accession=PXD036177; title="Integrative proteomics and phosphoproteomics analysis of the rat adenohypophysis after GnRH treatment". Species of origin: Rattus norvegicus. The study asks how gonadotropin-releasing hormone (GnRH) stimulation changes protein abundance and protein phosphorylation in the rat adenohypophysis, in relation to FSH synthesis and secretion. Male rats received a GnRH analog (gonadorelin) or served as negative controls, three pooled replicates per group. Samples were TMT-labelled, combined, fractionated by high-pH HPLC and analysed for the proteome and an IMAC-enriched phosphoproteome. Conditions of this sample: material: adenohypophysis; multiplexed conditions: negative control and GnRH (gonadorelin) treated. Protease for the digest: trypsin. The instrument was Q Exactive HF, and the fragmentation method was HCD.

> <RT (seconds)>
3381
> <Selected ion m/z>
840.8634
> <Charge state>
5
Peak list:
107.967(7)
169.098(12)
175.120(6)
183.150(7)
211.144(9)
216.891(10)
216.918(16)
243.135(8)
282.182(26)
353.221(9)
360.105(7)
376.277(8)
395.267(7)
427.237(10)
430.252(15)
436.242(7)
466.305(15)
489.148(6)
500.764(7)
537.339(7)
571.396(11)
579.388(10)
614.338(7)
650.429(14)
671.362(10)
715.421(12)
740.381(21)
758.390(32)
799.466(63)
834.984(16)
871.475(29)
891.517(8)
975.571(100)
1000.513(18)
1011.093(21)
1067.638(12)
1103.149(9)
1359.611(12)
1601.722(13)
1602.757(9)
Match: (tmt)-EAPSGSLEEDDLEPLALALAPALAPAPAPRPPQDLIGLR
Probability: 0.90
Mods: a TMT 6/10/11-plex tag on the N-terminus | Formula: C185[13C]4H308N47[15N]O59 | Calculated mass: 4199.2681 Da | Backbone bonds with an ion: 17 of 38 | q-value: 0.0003 | Species: Rattus norvegicus
Explained peaks: 169.098 -> int. AP, 175.120 -> y1, 183.150 -> int. PL-CO, 211.144 -> int. PL, 243.135 -> int. LE, 282.182 -> int. PLA, 353.221 -> int. ALAP, 360.105 -> int. EDD, 395.267 -> int. PLAL, 430.252 -> b2, 466.305 -> int. PLALA, 489.148 -> int. EEDD, 571.396 -> y5, 579.388 -> int. PLALAL, 614.338 -> b4, 671.362 -> b5, 715.421 -> y13++, 740.381 -> b6-H2O, 758.390 -> b6, 799.466 -> y15++, 834.984 -> y16++, 871.475 -> b7, 891.517 -> y17++, 975.571 -> y19++, 1000.513 -> b8, 1011.093 -> y20++, 1067.638 -> y21++, 1103.149 -> y22++, 1359.611 -> b11